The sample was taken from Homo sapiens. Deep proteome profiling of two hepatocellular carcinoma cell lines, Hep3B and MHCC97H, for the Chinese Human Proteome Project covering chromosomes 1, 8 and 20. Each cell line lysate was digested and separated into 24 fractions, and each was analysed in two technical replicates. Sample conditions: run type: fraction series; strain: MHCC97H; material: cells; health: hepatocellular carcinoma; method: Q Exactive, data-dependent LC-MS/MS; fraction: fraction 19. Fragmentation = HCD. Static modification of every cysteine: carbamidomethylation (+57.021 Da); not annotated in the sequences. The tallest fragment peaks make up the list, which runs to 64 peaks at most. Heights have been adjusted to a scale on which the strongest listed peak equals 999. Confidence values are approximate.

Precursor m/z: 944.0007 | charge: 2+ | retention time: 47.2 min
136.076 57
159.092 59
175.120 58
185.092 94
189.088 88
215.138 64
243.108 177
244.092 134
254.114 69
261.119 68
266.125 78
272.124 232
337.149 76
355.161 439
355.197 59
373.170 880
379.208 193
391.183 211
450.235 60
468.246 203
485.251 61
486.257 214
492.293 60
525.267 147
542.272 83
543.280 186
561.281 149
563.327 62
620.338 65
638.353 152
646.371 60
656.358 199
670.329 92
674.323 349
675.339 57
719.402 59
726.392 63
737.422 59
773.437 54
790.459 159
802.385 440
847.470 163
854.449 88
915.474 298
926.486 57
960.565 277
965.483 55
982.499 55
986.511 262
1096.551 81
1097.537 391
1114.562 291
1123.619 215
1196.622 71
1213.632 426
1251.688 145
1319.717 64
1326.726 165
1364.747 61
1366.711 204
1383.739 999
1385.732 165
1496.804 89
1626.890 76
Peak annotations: y13 1383.739; b4-18 373.170; y7 802.385; y11 1213.632; y10-17 1097.537; y5 674.323; y8 915.474; y10 1114.562; y9 986.511; b3-18 272.124; b5-18 486.257; b4 391.183; y13-17 1366.711; b7-18 656.358; int(LGAH) 379.208; b6-18 543.280; y2-18 243.108; y12 1326.726; b6 561.281; y2-17 244.092; y14 1496.804; b2 189.088; int(HLYQ) 542.272; int(GAH) 266.125; b16 1626.890; y11-17 1196.622; y2 261.119; int(TI) 215.138; y9-17^2 485.251; imm. Y 136.076; b8 773.437
Candidate: STTTIGLVQALGAHLYQN [confident]
Modified residues: none
Share of listed intensity explained: 67%
Bond coverage: 11 of 17
Source protein: C-1-tetrahydrofolate synthase, cytoplasmic (MTHFD1, P11586)
Position in protein: 387-404
Neutral mass: 1885.987 Da